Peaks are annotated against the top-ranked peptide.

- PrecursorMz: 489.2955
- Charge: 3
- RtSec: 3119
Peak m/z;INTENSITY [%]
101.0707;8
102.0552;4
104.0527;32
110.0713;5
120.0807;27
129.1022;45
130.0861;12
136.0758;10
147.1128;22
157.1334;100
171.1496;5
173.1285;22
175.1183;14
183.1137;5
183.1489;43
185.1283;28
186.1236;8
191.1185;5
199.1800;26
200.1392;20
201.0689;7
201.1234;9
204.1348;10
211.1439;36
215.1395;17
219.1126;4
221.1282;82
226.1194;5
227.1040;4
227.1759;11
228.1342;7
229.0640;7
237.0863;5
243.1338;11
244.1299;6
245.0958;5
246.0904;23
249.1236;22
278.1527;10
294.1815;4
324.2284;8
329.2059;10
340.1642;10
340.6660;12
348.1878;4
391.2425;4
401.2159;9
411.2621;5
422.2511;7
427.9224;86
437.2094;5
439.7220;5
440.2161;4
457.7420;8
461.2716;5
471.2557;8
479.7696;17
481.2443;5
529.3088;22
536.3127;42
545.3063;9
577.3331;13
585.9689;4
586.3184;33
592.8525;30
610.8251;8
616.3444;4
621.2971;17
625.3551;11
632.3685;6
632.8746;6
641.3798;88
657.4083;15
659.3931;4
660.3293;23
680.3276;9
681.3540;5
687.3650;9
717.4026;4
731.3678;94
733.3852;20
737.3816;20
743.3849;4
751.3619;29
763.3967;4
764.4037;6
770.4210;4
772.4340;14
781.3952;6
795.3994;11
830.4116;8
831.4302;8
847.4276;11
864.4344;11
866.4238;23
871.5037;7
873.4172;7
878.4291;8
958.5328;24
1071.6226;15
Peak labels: 147.1128 y1 +K, 529.3088 y4 +PRE, 657.4083 y5 +K, 329.2059 y5²⁺, 772.4340 y6 +D, 871.5037 y7 +V, 958.5328 y8 +S, 479.7696 y8²⁺, 1071.6226 y9 +L, 536.3127 y9²⁺, 592.8525 y10²⁺ +L, 641.3798 y11²⁺ +P, 427.9224 y11³⁺, 185.1283 b2 +AL, 129.1022 y1-H2O, 130.0861 y1-NH3, 471.2557 y8-NH3²⁺, 632.3685 y11-H2O²⁺, 157.1334 a2, 324.2284 internal LPL, 411.2621 internal PLLS, 625.3551 internal PLLSVD, 102.0552 immonium E, 632.8746 y11-H2O²⁺ M+1
Top hit: ALPLLSVDKPREK (99%)
Formula: C66H116N18O19
Monoisotopic mass: 1464.8664 Da
Precursor error: -1.2 ppm
Backbone bonds with an ion: 9 of 12
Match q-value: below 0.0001
Protein match: Uncharacterized protein (DWX27_04630, A0A412PDD9)
Protein positions: 221-233
Organism: Bacteroides intestinalis
Neutral mass: 1464.865 Da

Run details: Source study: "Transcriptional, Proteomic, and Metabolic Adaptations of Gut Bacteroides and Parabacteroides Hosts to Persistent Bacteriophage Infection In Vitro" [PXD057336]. The digesting enzyme was trypsin. The fragmentation method was HCD, and the measurements were made on Orbitrap Exploris 480.